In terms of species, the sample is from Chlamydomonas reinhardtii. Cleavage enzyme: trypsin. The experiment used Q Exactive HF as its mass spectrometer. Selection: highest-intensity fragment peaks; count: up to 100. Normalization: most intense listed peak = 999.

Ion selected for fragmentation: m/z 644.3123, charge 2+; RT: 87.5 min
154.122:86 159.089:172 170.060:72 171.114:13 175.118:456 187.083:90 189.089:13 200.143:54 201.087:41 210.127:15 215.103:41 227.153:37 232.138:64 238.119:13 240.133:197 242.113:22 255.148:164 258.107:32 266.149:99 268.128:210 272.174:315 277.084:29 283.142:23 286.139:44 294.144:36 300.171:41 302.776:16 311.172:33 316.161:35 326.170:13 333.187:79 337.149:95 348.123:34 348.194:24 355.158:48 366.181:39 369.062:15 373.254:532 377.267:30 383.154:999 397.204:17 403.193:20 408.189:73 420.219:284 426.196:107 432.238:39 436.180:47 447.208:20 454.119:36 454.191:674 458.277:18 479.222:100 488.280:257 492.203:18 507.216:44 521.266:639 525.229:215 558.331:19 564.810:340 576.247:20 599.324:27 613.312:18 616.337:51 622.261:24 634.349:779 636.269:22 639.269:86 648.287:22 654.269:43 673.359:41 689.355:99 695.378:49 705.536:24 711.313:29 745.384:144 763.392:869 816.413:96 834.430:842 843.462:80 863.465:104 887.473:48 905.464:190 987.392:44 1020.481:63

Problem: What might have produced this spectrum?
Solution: [Gln->pyro-Glu]-QGVDAAELTSTGR (almost certain, 99%)

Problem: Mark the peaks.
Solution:
175.118  y1
232.138  y2
333.187  y3
420.219  y4
521.266  y5
634.349  y6
763.392  y7
834.430  y8
905.464  y9
268.128  b3
383.154  b4
454.191  b5
525.229  b6
654.269  b7
316.161  y3-NH3
403.193  y4-NH3
616.337  y6-H2O
745.384  y7-H2O
816.413  y8-H2O
436.180  b5-H2O
507.216  b6-H2O
240.133  a3
355.158  a4
426.196  a5
201.087  int. AE
215.103  int. VD
258.107  int. DAA
286.139  int. VDA

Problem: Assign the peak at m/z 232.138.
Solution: The identity of the m/z 232.138 peak is y2: the last 2 residues (GR), charge 1+.

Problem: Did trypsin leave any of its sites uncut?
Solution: None.

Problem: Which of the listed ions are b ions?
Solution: b3, b4, b5, b6 and b7.

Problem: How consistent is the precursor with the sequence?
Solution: A theoretical m/z of 644.3124 puts the error at -0.2 ppm.